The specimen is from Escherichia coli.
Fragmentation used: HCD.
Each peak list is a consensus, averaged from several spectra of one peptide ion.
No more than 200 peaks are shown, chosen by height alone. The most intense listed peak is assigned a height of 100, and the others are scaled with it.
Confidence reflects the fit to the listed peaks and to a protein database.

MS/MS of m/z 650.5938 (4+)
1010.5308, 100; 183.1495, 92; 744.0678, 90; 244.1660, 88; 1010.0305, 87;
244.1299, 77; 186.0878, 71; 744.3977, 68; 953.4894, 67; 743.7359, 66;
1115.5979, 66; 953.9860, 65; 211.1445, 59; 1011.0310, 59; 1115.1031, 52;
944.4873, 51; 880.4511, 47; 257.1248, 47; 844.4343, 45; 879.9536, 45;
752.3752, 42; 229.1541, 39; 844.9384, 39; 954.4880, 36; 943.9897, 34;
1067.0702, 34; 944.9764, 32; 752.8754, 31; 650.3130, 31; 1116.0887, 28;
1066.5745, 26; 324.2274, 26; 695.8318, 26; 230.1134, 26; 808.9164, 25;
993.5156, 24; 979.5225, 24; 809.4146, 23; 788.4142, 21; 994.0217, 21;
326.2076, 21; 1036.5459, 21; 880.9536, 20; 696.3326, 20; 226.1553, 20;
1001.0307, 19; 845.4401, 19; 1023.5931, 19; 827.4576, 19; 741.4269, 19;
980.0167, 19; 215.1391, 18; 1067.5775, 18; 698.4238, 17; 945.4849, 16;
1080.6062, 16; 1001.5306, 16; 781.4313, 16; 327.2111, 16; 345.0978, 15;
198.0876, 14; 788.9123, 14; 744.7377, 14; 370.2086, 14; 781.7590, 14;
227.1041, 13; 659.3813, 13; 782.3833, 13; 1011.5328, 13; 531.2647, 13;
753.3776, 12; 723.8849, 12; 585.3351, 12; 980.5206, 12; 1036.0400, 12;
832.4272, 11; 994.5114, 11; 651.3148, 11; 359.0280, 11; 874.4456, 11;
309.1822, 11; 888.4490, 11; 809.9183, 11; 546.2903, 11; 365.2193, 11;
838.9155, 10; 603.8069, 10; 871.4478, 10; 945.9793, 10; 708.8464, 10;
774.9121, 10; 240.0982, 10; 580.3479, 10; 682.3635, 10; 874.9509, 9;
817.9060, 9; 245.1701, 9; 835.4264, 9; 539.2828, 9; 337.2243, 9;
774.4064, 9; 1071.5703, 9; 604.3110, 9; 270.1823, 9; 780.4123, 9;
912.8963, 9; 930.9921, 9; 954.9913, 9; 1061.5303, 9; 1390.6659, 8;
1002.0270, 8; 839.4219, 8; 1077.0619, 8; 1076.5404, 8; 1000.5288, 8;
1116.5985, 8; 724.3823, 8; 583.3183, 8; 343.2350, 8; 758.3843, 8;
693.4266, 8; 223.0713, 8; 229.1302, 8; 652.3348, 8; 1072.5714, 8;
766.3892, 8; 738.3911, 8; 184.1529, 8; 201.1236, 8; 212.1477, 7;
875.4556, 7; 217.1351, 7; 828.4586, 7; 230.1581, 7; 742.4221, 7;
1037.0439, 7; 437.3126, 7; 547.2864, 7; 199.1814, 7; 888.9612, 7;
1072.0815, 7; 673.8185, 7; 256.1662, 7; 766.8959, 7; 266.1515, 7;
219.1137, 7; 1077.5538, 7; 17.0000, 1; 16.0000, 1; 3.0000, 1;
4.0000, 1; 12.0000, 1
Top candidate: NAALPNLFAALLAEEPVEIQNVPK with a potassium ion in place of a proton (+37.956 Da) (unlocalised)
Estimated confidence: 0.99
Labelled peaks: 244.1660 y2+ +PK, 343.2350 y3+ +V, 585.3351 y5+ +QN, 698.4238 y6+ +I, 1061.5303 y9+ +PVE(k), 531.2647 y9++, 1390.6659 y12+ +AEE, 695.8318 y12++, 752.3752 y13++ +L, 808.9164 y14++ +L, 844.4343 y15++ +A, 879.9536 y16++ +A, 953.4894 y17++ +F, 1010.0305 y18++ +L, 186.0878 b2+ +NA, 257.1248 b3+ +A, 370.2086 b4+ +L, 226.1553 y2-H2O+, 326.2076 y3-NH3+, 835.4264 y15-H2O++, 871.4478 y16-NH3++, 944.4873 y17-H2O++, 944.9764 y17-NH3++, 1001.0307 y18-H2O++, 240.0982 b3-NH3+, 229.1302 a3+, 183.1495 int LP-CO, 211.1445 int LP, 219.1137 int FA, 227.1041 int EP, 256.1662 int AAL, 184.1529 int LP-CO 13C, 212.1477 int LP 13C, 245.1701 y2+ 13C, 696.3326 y12++ 13C, 752.8754 y13++ 13C, 753.3776 y13++ 13C2, 809.4146 y14++ 13C, 809.9183 y14++ 13C2, 844.9384 y15++ 13C, 845.4401 y15++ 13C2, 880.4511 y16++ 13C, 880.9536 y16++ 13C2, 945.4849 y17-NH3++ 13C, 945.9793 y17-NH3++ 13C2, 953.9860 y17++ 13C, 954.4880 y17++ 13C2, 954.9913 y17++ 13C3, 1001.5306 y18-H2O++ 13C, 1002.0270 y18-H2O++ 13C2, 1010.5308 y18++ 13C, 1011.0310 y18++ 13C2, 1011.5328 y18++ 13C3